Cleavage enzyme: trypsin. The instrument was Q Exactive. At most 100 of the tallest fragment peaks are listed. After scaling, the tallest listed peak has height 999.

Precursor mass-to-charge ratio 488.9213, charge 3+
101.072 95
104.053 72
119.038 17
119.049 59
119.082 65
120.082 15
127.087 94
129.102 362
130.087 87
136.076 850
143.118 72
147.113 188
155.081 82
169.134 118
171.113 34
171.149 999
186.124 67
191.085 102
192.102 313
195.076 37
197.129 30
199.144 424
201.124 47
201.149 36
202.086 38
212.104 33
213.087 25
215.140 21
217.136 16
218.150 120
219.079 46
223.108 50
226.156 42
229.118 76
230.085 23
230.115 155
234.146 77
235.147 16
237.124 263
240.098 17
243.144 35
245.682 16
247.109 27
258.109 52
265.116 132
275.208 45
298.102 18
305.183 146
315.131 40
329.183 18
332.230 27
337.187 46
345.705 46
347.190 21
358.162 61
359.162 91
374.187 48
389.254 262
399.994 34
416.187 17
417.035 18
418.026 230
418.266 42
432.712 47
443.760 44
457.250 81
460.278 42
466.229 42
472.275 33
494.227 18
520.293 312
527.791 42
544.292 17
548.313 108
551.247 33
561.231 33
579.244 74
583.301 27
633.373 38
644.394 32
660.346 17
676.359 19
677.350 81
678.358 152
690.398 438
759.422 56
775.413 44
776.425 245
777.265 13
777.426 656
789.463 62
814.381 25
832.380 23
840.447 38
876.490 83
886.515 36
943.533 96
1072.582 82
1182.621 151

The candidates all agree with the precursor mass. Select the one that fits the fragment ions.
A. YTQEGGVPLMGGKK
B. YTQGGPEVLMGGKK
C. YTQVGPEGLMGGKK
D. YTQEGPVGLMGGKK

Result: D, YTQEGPVGLMGGKK. Matched b and y ions: 14 for A, 9 for B, 11 for C and 17 for D.

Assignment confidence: 0.99
What each peak is: {"y1+": 147.113, "y2+": 275.208, "y3+": 332.230, "y4+": 389.254, "y5+": 520.293, "y6+": 633.373, "y7+": 690.398, "y7++": 345.705, "y8+": 789.463, "y9+": 886.515, "y9++": 443.760, "y10+": 943.533, "y10++": 472.275, "y11+": 1072.582, "b2+": 265.116, "b5+": 579.244, "b8+": 832.380, "y1-H2O+": 129.102, "y1-NH3+": 130.087, "y7-NH3++": 337.187, "y11-H2O++": 527.791, "y12-H2O+": 1182.621, "b2-H2O+": 247.109, "b5-H2O+": 561.231, "b8-H2O+": 814.381, "a2+": 237.124, "a5+": 551.247, "internal GGK": 243.144, "internal QEG": 315.131, "internal MGGK": 374.187, "imm. Q": 101.072, "imm. M": 104.053, "imm. Y": 136.076}